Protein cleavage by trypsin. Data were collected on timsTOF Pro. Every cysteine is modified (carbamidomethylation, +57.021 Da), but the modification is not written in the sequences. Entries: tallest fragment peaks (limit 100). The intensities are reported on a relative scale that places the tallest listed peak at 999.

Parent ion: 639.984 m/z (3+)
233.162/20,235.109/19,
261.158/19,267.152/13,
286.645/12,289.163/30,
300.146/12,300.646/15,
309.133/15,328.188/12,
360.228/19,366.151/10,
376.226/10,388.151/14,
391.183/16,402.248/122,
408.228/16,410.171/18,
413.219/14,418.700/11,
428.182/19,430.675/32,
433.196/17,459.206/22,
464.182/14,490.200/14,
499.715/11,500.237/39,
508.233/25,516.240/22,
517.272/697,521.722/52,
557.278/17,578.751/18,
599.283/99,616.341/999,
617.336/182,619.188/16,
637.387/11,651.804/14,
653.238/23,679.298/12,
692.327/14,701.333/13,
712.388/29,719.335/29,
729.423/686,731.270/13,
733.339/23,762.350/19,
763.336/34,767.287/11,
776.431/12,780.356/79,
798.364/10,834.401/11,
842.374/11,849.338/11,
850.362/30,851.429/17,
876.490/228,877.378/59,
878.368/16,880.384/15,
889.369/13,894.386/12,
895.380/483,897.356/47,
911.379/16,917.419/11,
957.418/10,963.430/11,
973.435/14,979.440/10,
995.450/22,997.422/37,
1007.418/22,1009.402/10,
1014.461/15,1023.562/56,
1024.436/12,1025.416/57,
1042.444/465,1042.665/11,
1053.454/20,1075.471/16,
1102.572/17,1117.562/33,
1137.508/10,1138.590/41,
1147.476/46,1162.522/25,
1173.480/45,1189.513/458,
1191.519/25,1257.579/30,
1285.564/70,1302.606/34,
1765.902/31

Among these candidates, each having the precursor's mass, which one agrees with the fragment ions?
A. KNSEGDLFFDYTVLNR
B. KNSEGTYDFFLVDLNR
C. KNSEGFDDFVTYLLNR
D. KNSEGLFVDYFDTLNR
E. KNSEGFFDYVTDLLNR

KNSEGTYDFFLVDLNR, listed as B.

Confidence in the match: confident, 99%
Peak labels: 289.163: y2 | 402.248: y3 | 517.272: y4 | 616.341: y5 | 729.423: y6 | 876.490: y7 | 1023.562: y8 | 1138.590: y9 | 516.240: b5 | 780.356: b7 | 895.380: b8 | 1042.444: b9 | 521.722: b9^2+ | 1189.513: b10 | 1302.606: b11 | 651.804: b11^2+ | 701.333: b12^2+ | 500.237: y4-NH3 | 712.388: y6-NH3 | 599.283: b6-H2O | 300.146: b6-H2O^2+ | 762.350: b7-H2O | 763.336: b7-NH3 | 877.378: b8-H2O | 878.368: b8-NH3 | 1024.436: b9-H2O | 1025.416: b9-NH3 | 1285.564: b11-NH3 | 692.327: b12-H2O^2+ | 261.158: internal FL | 328.188: internal LVD | 360.228: internal FLV | 408.228: internal FFL | 410.171: internal DFF